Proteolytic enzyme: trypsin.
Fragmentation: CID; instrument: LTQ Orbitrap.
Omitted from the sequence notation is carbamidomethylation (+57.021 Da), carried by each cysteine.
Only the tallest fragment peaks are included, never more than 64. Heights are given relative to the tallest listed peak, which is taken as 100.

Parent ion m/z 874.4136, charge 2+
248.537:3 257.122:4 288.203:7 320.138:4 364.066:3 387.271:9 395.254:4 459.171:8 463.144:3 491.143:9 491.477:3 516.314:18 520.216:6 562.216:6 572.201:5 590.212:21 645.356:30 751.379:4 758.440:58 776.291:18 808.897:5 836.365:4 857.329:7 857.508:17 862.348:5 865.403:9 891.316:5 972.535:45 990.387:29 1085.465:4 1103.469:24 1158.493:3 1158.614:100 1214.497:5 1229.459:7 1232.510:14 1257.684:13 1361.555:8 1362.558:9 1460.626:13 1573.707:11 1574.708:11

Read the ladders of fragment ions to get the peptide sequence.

The neutral mass calculated from the precursor m/z 874.4136 and charge 2+ is 1746.813 Da.

y series | from C-terminus | start H2O + H+ (19.018):
y2 288.203: +269.185 = a gap (could be L/I + R, in either order)
y3 387.271: +99.068 = V
y4 516.314: +129.043 = E
y5 645.356: +129.042 = E
y6 758.440: +113.084 = L/I
y7 857.508: +99.068 = V
y8 972.535: +115.027 = D
y9 1158.614: +186.079 = W
y10 1257.684: +99.070 = V
From the final y ion to the whole peptide (MH+): 490.14 = a gap of unknown composition

b series from the N-terminal end, starting value H+ (1.007):
b? 491.143: +490.136 = a gap of unknown composition
b? 590.212: +99.069 = V
b? 776.291: +186.079 = W
b? 891.316: +115.025 = D
b? 990.387: +99.071 = V
b? 1103.469: +113.082 = L/I
b? 1232.510: +129.041 = E
b? 1361.555: +129.045 = E
b? 1460.626: +99.071 = V
b? 1573.707: +113.081 = L/I
From: last b ion; to: whole peptide (MH+ - H2O); difference: 156.10 = R

Putting the steps together: <490.136>VWDVLEEVLR. This is not a full sequence. Any L could be I.

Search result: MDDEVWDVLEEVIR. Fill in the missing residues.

Gap 490.136 -> MDDE (490.137)
Whole peptide: calculated 1746.813 Da, measured 1746.813.

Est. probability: 0.99
Peak assignments: 288.203 [y2], 387.271 [y3], 459.171 [internal DDEV], 491.143 [b4], 516.314 [y4], 562.216 [a5], 572.201 [b5-H2O], 590.212 [b5], 645.356 [y5], 751.379 [y12^2], 758.440 [y6], 776.291 [b6], 808.897 [y13^2], 857.508 [y7], 865.403 [parent-H2O^2], 891.316 [b7], 972.535 [y8], 990.387 [b8], 1085.465 [b9-H2O], 1103.469 [b9], 1158.614 [y9], 1214.497 [b10-H2O], 1232.510 [b10], 1257.684 [y10], 1361.555 [b11], 1362.558 [b11+i], 1460.626 [b12], 1573.707 [b13], 1574.708 [b13+i]